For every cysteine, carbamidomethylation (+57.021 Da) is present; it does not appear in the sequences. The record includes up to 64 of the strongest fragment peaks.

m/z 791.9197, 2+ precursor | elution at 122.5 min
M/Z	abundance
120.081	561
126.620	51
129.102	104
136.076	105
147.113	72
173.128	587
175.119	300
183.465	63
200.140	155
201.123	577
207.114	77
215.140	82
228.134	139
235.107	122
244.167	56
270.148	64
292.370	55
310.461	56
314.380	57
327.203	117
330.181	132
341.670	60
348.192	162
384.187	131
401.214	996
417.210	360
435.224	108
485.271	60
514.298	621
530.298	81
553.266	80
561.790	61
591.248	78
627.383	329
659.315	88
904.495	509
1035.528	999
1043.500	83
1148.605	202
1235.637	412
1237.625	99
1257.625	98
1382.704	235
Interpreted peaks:
- 175.119: y1
- 401.214: y3
- 514.298: y4
- 627.383: y5
- 904.495: y7
- 1035.528: y8
- 1148.605: y9
- 1235.637: y10
- 1382.704: y11
- 201.123: b2
- 348.192: b3
- 435.224: b4
- 384.187: y3-NH3
- 330.181: b3-H2O
- 417.210: b4-H2O
- 530.298: b5-H2O
- 173.128: a2
- 207.114: internal FS-CO
- 235.107: internal FS
- 120.081: Imm-F
- 136.076: Imm-Y
First choice: SIFSIMNYLLPER, 0.99
Modifications: none
Monoisotopic mass: 1581.8225 Da
Bonds covered: 9 of 12
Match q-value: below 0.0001
Taxon: Bacillus atrophaeus
Measured neutral mass: 1581.825 Da
Order taken from the database: S1-I2, N7-Y8, P11-E12

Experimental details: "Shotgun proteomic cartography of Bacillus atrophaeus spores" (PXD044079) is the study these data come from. Taxonomy: Bacillus atrophaeus ATCC 9372. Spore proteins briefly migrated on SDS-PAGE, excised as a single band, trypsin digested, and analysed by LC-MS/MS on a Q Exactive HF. Recorded for this sample: strain: ATCC 9372; material: spores; extract: SDS-PAGE single band, trypsin digest. Enzyme used for proteolysis: trypsin. Spectra were acquired on Q Exactive HF.